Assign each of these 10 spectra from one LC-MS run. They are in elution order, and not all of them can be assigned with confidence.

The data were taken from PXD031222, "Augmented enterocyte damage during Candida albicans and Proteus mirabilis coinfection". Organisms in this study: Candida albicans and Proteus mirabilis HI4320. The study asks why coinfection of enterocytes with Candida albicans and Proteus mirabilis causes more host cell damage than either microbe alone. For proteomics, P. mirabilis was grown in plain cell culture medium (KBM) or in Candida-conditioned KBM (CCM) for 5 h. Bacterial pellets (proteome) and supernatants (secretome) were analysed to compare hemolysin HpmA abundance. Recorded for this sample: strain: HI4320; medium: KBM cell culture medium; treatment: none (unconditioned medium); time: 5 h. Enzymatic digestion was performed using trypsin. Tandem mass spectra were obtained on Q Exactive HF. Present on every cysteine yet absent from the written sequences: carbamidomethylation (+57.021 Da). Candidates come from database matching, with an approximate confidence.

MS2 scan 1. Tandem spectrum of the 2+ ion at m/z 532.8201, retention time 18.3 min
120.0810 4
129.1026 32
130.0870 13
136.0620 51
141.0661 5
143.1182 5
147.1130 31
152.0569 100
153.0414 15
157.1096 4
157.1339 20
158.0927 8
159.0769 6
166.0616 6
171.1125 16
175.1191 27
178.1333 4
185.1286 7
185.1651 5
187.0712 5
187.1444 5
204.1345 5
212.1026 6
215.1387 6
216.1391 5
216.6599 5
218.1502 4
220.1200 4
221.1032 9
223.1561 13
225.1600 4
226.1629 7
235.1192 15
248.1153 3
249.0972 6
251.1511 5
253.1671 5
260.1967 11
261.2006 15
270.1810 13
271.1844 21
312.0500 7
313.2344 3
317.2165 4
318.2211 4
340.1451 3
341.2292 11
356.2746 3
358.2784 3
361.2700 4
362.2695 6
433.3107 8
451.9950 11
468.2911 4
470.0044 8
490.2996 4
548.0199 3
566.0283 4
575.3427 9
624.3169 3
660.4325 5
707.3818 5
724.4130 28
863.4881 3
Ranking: unknown

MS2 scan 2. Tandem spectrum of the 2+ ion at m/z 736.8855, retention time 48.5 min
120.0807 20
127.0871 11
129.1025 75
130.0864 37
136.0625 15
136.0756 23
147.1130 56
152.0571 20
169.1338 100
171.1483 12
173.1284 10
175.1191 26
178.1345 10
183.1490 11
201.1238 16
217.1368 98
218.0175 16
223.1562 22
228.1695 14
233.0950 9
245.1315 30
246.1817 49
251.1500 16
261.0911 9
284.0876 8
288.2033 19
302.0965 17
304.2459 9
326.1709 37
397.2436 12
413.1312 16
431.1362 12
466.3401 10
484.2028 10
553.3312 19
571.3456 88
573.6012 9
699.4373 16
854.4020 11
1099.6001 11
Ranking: unknown

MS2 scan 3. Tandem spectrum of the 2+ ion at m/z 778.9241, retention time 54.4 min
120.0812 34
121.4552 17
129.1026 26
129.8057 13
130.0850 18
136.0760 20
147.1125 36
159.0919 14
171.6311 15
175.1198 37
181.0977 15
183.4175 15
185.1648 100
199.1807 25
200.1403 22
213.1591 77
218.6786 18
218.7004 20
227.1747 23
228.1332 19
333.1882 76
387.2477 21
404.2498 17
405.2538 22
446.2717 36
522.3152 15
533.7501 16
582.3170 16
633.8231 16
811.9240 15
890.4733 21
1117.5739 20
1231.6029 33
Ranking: unassigned

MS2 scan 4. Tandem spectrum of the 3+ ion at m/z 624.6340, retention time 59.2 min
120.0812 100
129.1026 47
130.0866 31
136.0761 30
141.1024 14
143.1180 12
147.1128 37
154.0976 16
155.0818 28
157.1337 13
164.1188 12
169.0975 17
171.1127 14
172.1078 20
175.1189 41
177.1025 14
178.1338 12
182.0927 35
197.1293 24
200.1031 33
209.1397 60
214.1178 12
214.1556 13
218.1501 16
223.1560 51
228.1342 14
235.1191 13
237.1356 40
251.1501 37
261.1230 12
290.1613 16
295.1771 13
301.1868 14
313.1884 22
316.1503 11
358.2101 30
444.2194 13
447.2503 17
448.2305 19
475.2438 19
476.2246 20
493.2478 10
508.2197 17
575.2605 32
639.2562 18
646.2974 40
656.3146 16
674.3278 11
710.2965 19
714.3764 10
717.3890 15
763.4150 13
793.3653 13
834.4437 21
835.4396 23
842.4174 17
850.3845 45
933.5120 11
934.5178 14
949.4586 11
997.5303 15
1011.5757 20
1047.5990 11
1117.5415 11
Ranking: {"QLGGHPTPAVGFAMGM[Oxidation]ER": "highly likely"}
Matched intensity: 34%; Bonds covered: 5 of 17
Fragment annotation:
mz,ion
120.0812,imm(F)
175.1189,y1
214.1556,a2
228.1342,internal-LGG
444.2194,y4-CH4SO
475.2438,b5-H2O
476.2246,b5-NH3
493.2478,b5
508.2197,y4
575.2605,y5-CH4SO
639.2562,y5
646.2974,y6-CH4SO
674.3278,b7-NH3
710.2965,y6
793.3653,y7-CH4SO
842.4174,b9-NH3
850.3845,y8-CH4SO
949.4586,y9-CH4SO
997.5303,b11-H2O
1117.5415,y11-CH4SO

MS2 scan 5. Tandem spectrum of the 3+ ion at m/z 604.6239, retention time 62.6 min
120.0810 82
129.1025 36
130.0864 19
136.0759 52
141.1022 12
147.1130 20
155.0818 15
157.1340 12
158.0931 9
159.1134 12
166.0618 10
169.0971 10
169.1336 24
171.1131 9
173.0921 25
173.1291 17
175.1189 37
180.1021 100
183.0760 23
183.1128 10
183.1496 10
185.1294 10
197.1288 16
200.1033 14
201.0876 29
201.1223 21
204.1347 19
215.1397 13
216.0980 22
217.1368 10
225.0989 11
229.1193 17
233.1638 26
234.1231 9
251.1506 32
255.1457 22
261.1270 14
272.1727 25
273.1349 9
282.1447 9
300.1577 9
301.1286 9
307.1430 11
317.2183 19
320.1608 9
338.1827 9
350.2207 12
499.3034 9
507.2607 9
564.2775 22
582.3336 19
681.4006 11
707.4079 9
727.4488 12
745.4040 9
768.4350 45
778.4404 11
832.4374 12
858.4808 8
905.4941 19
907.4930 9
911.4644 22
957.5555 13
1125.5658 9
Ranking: {"LM[Oxidation]SQFGYHSVM[Oxidation]QVPR": "highly likely"}
Matched intensity: 32%; Bonds covered: 6 of 14
Fragment annotation:
mz,ion
120.0810,imm(F)
136.0759,imm(Y)
158.0931,y1-NH3
175.1189,y1
197.1288,b2-CH4SO
255.1457,y2-NH3
261.1270,b2
272.1727,y2
320.1608,a3
499.3034,y4
582.3336,y5-CH4SO
745.4040,y6
768.4350,y7-CH4SO
832.4374,y7
905.4941,y8-CH4SO

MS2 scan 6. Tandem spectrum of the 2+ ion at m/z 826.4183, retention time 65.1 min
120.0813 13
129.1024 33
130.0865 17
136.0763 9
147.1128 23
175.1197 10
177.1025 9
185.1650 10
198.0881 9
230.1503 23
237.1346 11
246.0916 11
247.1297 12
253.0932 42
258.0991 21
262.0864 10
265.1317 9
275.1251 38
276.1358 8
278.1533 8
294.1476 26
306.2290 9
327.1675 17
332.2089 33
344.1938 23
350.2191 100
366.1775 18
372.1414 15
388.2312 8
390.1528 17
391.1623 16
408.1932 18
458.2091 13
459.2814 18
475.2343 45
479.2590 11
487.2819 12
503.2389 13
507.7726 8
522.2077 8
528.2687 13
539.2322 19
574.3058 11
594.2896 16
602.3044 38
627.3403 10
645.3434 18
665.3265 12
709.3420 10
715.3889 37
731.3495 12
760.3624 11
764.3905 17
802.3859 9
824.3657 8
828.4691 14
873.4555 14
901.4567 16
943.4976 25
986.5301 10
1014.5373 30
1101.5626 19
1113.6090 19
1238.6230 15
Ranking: {"LVHHDIIDAVMNM[Oxidation]K": "highly likely"}
Matched intensity: 78%; Bonds covered: 11 of 13
Fragment annotation:
mz,ion
129.1024,y1-H2O
130.0865,y1-NH3
147.1128,y1
185.1650,a2
230.1503,y2-CH4SO
237.1346,internal-VH
246.0916,internal-MN
247.1297,internal-HH-CO
253.0932,internal-HD
262.0864,internal-NM[Oxidation]
275.1251,internal-HH
276.1358,y2-H2O
294.1476,y2
332.2089,b3-H2O
344.1938,y3-CH4SO
350.2191,b3
366.1775,internal-HDI
390.1528,internal-HHD
391.1623,y3-NH3
408.1932,y3
459.2814,a4
475.2343,y4-CH4SO
479.2590,internal-HDII
487.2819,b4
503.2389,internal-HHDI
507.7726,b9²⁺
522.2077,y4-NH3
539.2322,y4
574.3058,a5
602.3044,b5
645.3434,y6-CH4SO
709.3420,y6
715.3889,b6
760.3624,y7-CH4SO
824.3657,y7
828.4691,b7
873.4555,y8-CH4SO
943.4976,b8
986.5301,y9-CH4SO
1014.5373,b9
1101.5626,y10-CH4SO
1113.6090,b10
1238.6230,y11-CH4SO

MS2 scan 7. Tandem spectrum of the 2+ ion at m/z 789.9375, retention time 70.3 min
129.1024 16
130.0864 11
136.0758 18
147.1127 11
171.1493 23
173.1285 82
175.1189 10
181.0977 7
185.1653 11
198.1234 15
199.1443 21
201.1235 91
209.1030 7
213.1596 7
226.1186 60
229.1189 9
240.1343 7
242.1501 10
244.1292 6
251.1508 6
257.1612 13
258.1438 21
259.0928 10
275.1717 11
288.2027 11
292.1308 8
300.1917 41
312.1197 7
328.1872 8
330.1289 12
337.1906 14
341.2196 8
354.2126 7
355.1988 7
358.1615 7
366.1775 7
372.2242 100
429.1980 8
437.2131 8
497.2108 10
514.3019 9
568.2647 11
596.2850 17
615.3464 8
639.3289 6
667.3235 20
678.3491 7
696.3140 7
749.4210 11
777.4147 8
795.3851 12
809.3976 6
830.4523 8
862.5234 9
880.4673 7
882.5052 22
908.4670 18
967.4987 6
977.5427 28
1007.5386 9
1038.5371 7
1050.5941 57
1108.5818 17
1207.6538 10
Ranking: {"TVVLQAHLDMVPQK": "almost certain"}
Matched intensity: 64%; Bonds covered: 10 of 13
Fragment annotation:
mz,ion
129.1024,y1-H2O
130.0864,y1-NH3
147.1127,y1
171.1493,internal-VV-CO
173.1285,a2
185.1653,internal-VL-CO
198.1234,internal-PQ-CO
199.1443,internal-VV
201.1235,b2
209.1030,internal-AH
213.1596,internal-VL
226.1186,internal-PQ
229.1189,internal-LD
242.1501,internal-LQ
251.1508,internal-HL
257.1612,y2-H2O
258.1438,y2-NH3
275.1717,y2
300.1917,b3
341.2196,internal-VLQ
354.2126,y3-H2O
355.1988,y3-NH3
366.1775,internal-HLD
372.2242,y3
437.2131,internal-AHLD
830.4523,y7
967.4987,y8
977.5427,b9
1038.5371,y9
1108.5818,b10
1207.6538,b11

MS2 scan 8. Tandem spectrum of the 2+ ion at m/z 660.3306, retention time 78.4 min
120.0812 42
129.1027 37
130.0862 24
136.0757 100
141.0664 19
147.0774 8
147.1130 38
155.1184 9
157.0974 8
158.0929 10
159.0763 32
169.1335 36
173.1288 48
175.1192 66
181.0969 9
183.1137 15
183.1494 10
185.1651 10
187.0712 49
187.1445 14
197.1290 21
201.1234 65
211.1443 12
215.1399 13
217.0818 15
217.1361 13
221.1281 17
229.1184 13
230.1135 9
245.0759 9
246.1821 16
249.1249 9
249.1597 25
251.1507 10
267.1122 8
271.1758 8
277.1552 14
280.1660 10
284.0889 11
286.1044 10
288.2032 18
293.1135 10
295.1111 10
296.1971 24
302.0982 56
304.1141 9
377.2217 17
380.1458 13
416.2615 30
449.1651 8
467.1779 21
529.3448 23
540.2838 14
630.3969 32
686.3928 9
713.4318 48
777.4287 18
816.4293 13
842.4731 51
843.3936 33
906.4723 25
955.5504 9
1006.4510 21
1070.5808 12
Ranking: {"LSLYSSEYMVK": "almost certain"}
Matched intensity: 36%; Bonds covered: 7 of 10
Fragment annotation:
mz,ion
129.1027,y1-H2O
130.0862,y1-NH3
136.0757,imm(Y)
147.1130,y1
173.1288,a2
183.1137,b2-H2O
201.1234,b2
246.1821,y2
286.1044,internal-SSE-H2O
296.1971,b3-H2O
304.1141,internal-SSE
377.2217,y3
380.1458,internal-SEY
467.1779,internal-YSSE
540.2838,y4
843.3936,y7
1006.4510,y8
Likely also present: GEDLEM[Oxidation]TIQLR/2 at m/z 660.83, with y1 175.1192, b2 187.0712, y2 288.2032, b3 302.0982, y3 416.2615, y4 529.3448, y5 630.3969, y6 777.4287, y7 906.4723

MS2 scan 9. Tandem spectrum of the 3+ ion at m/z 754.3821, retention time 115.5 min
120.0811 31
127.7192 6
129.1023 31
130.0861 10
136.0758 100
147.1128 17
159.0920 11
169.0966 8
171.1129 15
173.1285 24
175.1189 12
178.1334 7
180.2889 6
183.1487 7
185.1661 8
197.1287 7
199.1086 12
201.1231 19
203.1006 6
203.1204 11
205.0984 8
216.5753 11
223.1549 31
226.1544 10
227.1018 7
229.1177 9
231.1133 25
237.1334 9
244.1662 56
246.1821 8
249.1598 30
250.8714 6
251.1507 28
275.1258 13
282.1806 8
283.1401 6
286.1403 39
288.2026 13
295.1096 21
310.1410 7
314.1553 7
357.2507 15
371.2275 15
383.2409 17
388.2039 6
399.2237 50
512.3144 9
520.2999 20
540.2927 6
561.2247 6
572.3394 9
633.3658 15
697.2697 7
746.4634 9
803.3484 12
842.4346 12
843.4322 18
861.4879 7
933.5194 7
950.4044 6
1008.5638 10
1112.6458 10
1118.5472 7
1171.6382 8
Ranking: {"IYPTEGDNTVYFDIIHHVK": "highly likely"}
Matched intensity: 30%; Bonds covered: 8 of 18
Fragment annotation:
mz,ion
120.0811,imm(F)
129.1023,y1-H2O
130.0861,y1-NH3
136.0758,imm(Y)
147.1128,y1
246.1821,y2
249.1598,a2
383.2409,y3
520.2999,y4
746.4634,y6
861.4879,y7
1008.5638,y8
1171.6382,y9

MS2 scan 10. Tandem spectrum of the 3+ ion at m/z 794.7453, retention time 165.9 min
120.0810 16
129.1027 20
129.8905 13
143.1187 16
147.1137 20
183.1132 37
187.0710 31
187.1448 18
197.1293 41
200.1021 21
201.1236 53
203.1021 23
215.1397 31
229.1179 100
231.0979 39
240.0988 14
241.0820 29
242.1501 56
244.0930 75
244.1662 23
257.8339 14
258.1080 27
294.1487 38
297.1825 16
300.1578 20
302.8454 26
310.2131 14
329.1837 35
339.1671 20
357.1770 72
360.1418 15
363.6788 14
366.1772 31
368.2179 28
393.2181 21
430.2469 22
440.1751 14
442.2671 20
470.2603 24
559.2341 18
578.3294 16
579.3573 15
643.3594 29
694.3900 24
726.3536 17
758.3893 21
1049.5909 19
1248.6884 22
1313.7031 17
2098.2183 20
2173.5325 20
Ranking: no confident match